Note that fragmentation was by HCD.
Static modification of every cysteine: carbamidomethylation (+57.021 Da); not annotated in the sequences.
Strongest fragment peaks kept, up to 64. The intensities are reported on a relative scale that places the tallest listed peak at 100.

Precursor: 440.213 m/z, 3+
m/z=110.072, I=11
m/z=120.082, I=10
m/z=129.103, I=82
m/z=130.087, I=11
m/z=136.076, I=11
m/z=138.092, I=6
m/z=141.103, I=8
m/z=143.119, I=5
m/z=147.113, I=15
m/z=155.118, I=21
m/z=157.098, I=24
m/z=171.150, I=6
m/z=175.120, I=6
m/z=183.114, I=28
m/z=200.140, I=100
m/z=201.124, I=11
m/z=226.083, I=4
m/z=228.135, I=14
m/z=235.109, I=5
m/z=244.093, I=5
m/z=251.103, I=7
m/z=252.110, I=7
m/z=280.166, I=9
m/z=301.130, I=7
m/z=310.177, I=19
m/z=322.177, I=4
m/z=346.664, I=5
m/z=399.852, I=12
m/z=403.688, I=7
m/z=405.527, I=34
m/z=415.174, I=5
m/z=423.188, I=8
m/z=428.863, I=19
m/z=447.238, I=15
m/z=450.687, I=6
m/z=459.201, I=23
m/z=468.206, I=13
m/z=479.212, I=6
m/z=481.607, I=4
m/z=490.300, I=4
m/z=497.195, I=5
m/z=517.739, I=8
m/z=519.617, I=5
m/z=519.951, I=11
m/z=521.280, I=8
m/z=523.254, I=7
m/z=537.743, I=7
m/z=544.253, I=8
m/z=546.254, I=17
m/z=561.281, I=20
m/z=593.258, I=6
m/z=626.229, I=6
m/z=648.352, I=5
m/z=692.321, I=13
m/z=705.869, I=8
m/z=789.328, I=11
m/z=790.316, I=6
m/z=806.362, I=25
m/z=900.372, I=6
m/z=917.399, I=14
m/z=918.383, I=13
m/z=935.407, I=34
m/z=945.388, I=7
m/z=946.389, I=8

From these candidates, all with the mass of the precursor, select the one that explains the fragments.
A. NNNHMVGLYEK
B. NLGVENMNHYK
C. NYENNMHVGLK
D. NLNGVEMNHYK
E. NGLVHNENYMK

B
How many b and y ions match? 1 for A, 13 for B, 1 for C, 8 for D and 5 for E.

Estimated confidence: high, 99%
Assigned peaks: [(110.072, "H immonium"), (129.103, "y1-18"), (130.087, "y1-17"), (136.076, "Y immonium"), (147.113, "y1"), (157.098, "internal GV"), (200.140, "a2"), (226.083, "internal EN-18"), (228.135, "b2"), (244.093, "internal EN"), (252.110, "internal NH"), (301.130, "internal HY"), (310.177, "y2"), (346.664, "y5^2+"), (403.688, "y6^2+"), (415.174, "internal NHY"), (447.238, "y3"), (459.201, "y7-18^2+"), (468.206, "y7^2+"), (497.195, "internal NMNH"), (517.739, "y8^2+"), (537.743, "y9-17^2+"), (544.253, "y4-17"), (546.254, "y9^2+"), (561.281, "y4"), (692.321, "y5"), (789.328, "y6-17"), (806.362, "y6"), (917.399, "y7-18"), (918.383, "y7-17"), (935.407, "y7")]